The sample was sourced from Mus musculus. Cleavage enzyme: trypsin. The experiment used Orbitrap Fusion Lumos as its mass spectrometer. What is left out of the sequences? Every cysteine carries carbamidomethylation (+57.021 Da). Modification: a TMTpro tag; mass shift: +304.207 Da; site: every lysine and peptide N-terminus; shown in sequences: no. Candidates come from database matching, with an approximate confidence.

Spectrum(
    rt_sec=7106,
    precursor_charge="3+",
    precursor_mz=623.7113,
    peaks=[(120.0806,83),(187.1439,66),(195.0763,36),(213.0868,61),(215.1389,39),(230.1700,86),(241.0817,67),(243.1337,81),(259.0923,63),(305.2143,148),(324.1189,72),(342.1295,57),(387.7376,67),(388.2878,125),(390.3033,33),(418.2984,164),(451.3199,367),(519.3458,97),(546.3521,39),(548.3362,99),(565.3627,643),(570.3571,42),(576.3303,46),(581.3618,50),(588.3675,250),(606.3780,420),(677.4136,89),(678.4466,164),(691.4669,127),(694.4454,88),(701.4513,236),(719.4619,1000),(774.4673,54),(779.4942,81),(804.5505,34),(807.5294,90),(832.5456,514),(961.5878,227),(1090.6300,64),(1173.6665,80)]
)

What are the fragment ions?
451.32 y1+ +K | 565.36 y2+ +N | 678.45 y3+ +L | 779.49 y4+ +T | 418.30 b1+ +L | 519.35 b2+ +T | 606.38 b3+ +S | 719.46 b4+ +L | 832.55 b5+ +L | 961.59 b6+ +E | 1090.63 b7+ +E | 548.34 y2-NH3+ | 588.37 b3-H2O+ | 701.45 b4-H2O+ | 1173.67 b8-H2O+ | 390.30 a1+ | 691.47 a4+ | 804.55 a5+ | 187.14 int. TL-CO | 215.14 int. TL | 241.08 int. EE-H2O | 243.13 int. LE | 259.09 int. EE | 305.21 tag ion

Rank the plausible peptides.
LTSLLEETLNK
Match confidence: very strong, 99%

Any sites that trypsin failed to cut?
No site was missed.

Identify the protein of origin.
Nuclear receptor-binding protein (Nrbp1, Q99J45), residues 507 to 517.